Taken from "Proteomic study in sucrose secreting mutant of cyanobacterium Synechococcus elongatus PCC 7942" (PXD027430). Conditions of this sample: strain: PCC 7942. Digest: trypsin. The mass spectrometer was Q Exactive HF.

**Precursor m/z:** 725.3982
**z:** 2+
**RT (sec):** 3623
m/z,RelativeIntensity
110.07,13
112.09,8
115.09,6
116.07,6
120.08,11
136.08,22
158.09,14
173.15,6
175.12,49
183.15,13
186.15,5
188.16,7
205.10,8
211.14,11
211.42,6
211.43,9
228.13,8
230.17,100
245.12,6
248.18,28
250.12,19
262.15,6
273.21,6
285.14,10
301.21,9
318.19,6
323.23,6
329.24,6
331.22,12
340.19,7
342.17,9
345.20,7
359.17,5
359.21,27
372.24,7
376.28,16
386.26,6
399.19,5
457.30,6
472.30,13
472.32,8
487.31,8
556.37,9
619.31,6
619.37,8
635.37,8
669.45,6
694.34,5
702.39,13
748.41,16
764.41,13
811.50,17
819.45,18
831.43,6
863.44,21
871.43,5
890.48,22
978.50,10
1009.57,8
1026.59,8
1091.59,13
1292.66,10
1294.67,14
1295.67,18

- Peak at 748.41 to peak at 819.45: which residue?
  The peaks are 71.04 apart, matching alanine (A) with residue mass 71.04.

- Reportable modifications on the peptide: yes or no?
  Yes (a TMT 6/10/11-plex tag on the N-terminus).

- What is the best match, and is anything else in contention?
  (tmt)-ELFEAAIANSR 0.99

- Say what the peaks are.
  [(230.17, "cleaved tag"), (175.12, "y1"), (359.21, "b1"), (890.48, "b6"), (819.45, "b5"), (748.41, "b4"), (158.09, "y1-NH3"), (1091.59, "y10"), (702.39, "y7"), (472.30, "b2"), (331.22, "a1"), (120.08, "immonium F"), (978.50, "y9"), (112.09, "immonium R-NH3"), (619.37, "b3"), (245.12, "y2-NH3"), (831.43, "y8"), (262.15, "y2"), (359.17, "y3-NH3")]

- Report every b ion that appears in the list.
  b1, b2, b3, b4, b5 and b6.